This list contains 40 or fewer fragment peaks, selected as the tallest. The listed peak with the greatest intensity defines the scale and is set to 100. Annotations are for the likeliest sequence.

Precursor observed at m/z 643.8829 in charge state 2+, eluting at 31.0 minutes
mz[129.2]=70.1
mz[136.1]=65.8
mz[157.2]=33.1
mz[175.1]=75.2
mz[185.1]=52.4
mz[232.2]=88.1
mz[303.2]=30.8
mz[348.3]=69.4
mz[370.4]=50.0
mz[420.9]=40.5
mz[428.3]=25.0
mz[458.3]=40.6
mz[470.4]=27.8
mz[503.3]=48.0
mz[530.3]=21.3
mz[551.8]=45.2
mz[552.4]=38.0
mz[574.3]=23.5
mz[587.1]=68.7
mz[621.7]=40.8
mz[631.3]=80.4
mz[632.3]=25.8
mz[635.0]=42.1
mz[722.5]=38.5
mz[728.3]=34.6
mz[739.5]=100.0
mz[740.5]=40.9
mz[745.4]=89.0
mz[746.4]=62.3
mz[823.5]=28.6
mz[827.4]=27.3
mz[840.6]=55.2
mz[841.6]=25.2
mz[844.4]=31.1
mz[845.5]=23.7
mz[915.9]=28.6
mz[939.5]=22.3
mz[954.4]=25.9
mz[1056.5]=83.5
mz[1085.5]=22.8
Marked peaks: 175.1 is y1, 428.3 is y3, 739.5 is y6, 370.4 is y6++, 840.6 is y7, 420.9 is y7++, 939.5 is y8, 470.4 is y8++, 551.8 is y9++, 185.1 is b2, 348.3 is b3, 823.5 is y7-NH3, 1085.5 is y9-NH3, 530.3 is b5-H2O, 157.2 is a2 or y1-H2O, 635.0 is p-H2O++, 136.1 is imm(Y), 740.5 is y6 iso1
ID: LAYVTPTIPRR
Chance of being right: 0.99
Not ruled out: none
Elemental formula: C59H99N17O15; Theoretical neutral mass: 1285.7507 Da; Precursor error: +0.5 ppm; Share of listed intensity explained: 44%; Backbone bonds with an ion: 6 of 10; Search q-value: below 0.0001; Protein match: Protein phosphatase 1 regulatory subunit 12A (Ppp1r12a, Q9DBR7); Protein positions: 494-504; Measured neutral mass: 1285.751 Da; Stretches of unproven order: L1-A2, P6-I8, P9-R10

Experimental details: The sample was prepared from Mus musculus. Conditions of this sample: strain: TX1072 female embryonic stem cell line or derived clone; material: embryonic stem cell nuclear extract; extract: anti-FLAG immunoprecipitation, on-bead digest. enzyme=trypsin. The spectra come from Orbitrap Fusion, and fragmentation was by HCD. Fragment m/z values are accurate only to about 0.5.